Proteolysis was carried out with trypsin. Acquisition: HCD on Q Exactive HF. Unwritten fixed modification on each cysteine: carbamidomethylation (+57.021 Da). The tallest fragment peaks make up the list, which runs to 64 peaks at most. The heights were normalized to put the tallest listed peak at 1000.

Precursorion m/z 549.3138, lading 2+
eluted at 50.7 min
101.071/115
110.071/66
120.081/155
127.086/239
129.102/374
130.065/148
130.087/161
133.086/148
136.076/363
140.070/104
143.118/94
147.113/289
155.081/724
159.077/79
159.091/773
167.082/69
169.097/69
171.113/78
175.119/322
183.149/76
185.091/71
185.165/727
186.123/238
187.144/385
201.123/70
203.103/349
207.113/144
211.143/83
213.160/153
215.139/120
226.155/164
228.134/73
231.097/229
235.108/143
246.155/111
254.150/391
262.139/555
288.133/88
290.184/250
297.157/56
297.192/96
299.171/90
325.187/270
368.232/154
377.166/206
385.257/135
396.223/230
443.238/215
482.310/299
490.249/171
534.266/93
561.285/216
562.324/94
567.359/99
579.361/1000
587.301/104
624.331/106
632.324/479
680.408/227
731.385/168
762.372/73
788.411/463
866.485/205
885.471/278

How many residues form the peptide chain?
Its length is 11 residues.

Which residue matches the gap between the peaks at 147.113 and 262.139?
Observed 115.026, residue mass 115.027, matched to aspartate (D).

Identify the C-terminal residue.
K, lysine.

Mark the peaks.
y(1)	147.113
y(2)	262.139
y(3)	377.166
y(4)	490.249
y(5)	561.285
y(6)	632.324
y(7)	731.385
y(8)	788.411
y(9)	885.471
y(9)++	443.238
b(2)	213.160
y(1)-H2O	129.102
y(1)-NH3	130.087
a(2)	185.165
internal-GVA	228.134
internal-PGV	254.150
internal-GVAA	299.171
internal-PGVA	325.187
internal-PGVAA	396.223

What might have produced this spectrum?
#1 VLPGVAALN(deam)DK, near certain, 99%

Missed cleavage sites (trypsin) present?
The peptide contains none.

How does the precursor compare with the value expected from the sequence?
The m/z should be 549.3137 in theory, so the error is +0.2 ppm.

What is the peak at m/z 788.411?
m/z 788.411 represents y(8), namely the last 8 residues (GVAALNDK), charge 1+.